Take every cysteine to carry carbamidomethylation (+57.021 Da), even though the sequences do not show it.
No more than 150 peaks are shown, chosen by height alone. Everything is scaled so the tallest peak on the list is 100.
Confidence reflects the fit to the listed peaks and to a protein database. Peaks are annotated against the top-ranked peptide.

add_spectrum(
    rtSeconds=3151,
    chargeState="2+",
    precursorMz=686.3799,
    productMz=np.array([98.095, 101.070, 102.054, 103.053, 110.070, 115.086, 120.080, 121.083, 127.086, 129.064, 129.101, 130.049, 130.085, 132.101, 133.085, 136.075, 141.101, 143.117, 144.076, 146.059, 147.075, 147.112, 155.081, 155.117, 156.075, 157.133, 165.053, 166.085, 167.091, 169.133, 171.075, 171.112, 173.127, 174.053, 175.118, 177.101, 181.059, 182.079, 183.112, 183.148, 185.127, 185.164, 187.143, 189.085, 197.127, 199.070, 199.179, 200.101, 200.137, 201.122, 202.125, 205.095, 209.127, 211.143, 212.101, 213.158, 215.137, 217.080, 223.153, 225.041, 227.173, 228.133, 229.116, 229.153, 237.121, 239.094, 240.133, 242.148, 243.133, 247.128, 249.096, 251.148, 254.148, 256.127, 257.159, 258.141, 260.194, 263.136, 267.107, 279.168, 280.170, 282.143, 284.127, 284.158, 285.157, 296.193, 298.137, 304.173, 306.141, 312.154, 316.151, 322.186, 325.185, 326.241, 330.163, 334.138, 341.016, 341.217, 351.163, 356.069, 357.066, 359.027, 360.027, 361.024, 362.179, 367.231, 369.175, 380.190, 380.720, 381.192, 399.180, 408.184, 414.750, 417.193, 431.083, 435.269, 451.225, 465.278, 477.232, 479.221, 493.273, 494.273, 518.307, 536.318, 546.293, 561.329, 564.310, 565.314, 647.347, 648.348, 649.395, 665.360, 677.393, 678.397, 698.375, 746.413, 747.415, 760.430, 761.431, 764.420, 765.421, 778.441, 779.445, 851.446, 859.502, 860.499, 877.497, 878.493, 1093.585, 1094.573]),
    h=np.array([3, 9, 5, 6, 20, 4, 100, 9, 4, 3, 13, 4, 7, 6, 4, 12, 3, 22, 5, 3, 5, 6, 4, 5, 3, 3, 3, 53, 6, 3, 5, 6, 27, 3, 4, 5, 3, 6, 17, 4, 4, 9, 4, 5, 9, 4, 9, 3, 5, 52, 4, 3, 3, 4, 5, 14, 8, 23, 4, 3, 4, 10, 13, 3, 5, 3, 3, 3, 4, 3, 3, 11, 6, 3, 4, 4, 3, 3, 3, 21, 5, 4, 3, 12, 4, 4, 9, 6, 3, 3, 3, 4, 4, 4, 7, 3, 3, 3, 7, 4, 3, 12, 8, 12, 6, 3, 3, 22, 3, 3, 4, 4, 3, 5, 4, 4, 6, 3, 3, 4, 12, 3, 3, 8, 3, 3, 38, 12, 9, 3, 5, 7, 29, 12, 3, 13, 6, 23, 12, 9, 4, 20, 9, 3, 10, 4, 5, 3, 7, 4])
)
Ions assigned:
m/z 166.09: y1 +F
m/z 279.17: y2 +L
m/z 243.13: b2 +LE
m/z 380.19: b3 +H
m/z 493.27: b4 +L
m/z 564.31: b5 +A
m/z 677.39: b6 +I
m/z 778.44: b7 +T
m/z 1093.59: b10 +VTD
m/z 477.23: y4-H2O
m/z 362.18: b3-H2O
m/z 760.43: b7-H2O
m/z 380.72: b7-H2O²⁺
m/z 859.50: b8-H2O
m/z 215.14: a2
m/z 465.28: a4
m/z 536.32: a5
m/z 649.40: a6
m/z 298.14: int VTD-H2O
m/z 312.15: int TDL-H2O
m/z 316.15: int VTD
m/z 322.19: int HLA
m/z 330.16: int TDL
m/z 417.19: int TVTD
m/z 435.27: int HLAI
m/z 451.23: int EHLA
m/z 102.05: imm. E
m/z 110.07: imm. H
m/z 120.08: imm. F
m/z 121.08: imm. F 13C
m/z 280.17: y2 13C
m/z 381.19: b3 13C
m/z 494.27: b4 13C
m/z 565.31: b5 13C
m/z 678.40: b6 13C
m/z 761.43: b7-H2O 13C
m/z 779.45: b7 13C
m/z 860.50: b8-H2O 13C
Rank 1: LEHLAITVTDLF (0.99)
PTMs: none
Cleavages seen: 8 of 11
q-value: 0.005
Residues whose order the peaks leave open: L1-E2, V8-D10

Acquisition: Enzyme used for proteolysis: trypsin. Fragmentation: HCD.